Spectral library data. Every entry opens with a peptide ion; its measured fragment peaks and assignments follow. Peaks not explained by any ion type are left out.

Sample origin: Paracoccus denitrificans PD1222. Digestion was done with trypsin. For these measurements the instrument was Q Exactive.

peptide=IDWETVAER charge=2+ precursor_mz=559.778
84.045 2 immonium E-18
86.097 100 immonium L/I
102.056 3 immonium E
112.088 2 immonium R-17
158.093 4 y1-17
159.092 19 immonium W
175.119 14 y1
201.124 7 a2
229.119 5 b2
375.200 3 y3
437.209 2 y7-17^2
474.269 4 y4
575.316 12 y5
686.346 2 y6-18
704.358 9 y6
890.436 10 y7
1005.464 7 y8
Est. probability: 0.99

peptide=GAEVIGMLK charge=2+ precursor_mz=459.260
72.082 14 immonium V
84.045 7 immonium E-18
84.082 9 immonium K-17
86.097 88 immonium L/I
101.072 98 a2
102.056 50 immonium E
104.053 11 immonium M
129.066 100 b2
129.103 20 y1-18
130.086 9 y1-17
147.113 23 y1
173.093 5 int. AE-28
189.070 6 int. GM
201.087 6 int. AE
201.124 11 int. EV-28
229.119 9 int. EV
258.109 42 b3
260.197 28 y2
270.181 6 int. VIG
281.176 6 y5^2
302.153 17 int. IGM
329.183 6 a4
357.178 7 b4
391.237 7 y3
448.259 56 y4
561.343 46 y5
660.412 26 y6
771.445 6 y7-18
789.456 17 y7
Est. probability: 0.99

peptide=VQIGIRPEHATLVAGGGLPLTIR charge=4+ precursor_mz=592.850
175.120 26 y1
183.150 13 int. LP-28
211.144 4 int. LP
228.135 18 b2
300.198 44 y5^2
389.251 18 y3
502.337 16 y4
551.315 7 b10^2
599.389 100 y5
601.840 19 b11^2
649.374 19 b12-18^2
658.379 23 b12^2
707.912 12 b13^2
828.965 11 b17^2
829.462 13 b17^2+i
883.531 4 y9
Est. probability: 0.99

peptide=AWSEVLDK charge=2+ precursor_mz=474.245
72.082 58 immonium V
84.045 12 immonium E-18
84.081 25 immonium K-17
86.097 100 immonium L/I
102.056 10 immonium E
129.103 25 y1-18
130.087 14 y1-17
147.113 33 y1
159.092 13 immonium W
185.165 17 int. VL-28
213.160 12 int. VL
217.082 18 int. SE
230.130 49 a2
258.124 27 b2
262.139 22 y2
316.151 25 int. SEV
375.225 21 y3
690.369 60 y6
Est. probability: 0.99

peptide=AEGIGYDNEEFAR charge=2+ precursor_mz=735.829
102.056 9 immonium E
136.076 21 immonium Y
143.118 51 int. GI-28
171.113 8 int. GI
173.093 28 a2
175.119 16 y1
187.072 3 int. EG
201.087 43 b2
228.135 3 int. GIG
240.099 3 b3-18
246.156 8 y2
258.109 79 b3
393.226 8 y3
651.310 3 y5
765.354 22 y6
880.377 34 y7
1043.444 22 y8
1100.465 100 y9
1270.582 14 y11
Est. probability: 0.99